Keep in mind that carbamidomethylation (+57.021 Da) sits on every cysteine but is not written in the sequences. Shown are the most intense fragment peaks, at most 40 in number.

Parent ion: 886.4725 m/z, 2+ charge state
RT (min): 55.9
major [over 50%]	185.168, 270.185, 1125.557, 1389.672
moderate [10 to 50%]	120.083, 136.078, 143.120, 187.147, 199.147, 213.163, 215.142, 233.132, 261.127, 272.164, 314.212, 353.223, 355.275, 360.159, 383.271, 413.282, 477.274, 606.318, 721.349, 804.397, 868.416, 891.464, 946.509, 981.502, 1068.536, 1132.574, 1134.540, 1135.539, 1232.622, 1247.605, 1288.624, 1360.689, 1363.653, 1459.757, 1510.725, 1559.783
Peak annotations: {"y4": 477.274, "y5": 606.318, "y6": 721.349, "y7": 868.416, "y8": 981.502, "y9": 1068.536, "y10": 1125.557, "y11": 1288.624, "y12": 1389.672, "y14": 1559.783, "b2": 213.163, "b3": 270.185, "b4": 383.271, "a2": 185.168, "a4": 355.275, "int(IT-28)": 187.147, "int(IT)": 215.142, "int(GIT)": 272.164, "immonium F": 120.083, "immonium Y": 136.078}
Top hit: IVGITYGSLFDETQTK
Estimated confidence: 99%
Mods: none; Chemical formula: C80H126N18O27; Mass error: +14.9 ppm; Share of listed intensity explained: 66%; Bond coverage: 11 of 15; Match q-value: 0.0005; Measured neutral mass: 1770.930 Da; Residues whose order the peaks leave open: I1-V2, T13-K16

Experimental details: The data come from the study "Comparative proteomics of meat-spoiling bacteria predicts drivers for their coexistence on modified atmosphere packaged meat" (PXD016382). Recorded for this sample: material: bacterial cells; medium: meat simulation medium; time: exponential growth phase. The proteins were cleaved with trypsin. MS2 spectra: HCD, acquired on Q Exactive HF-X.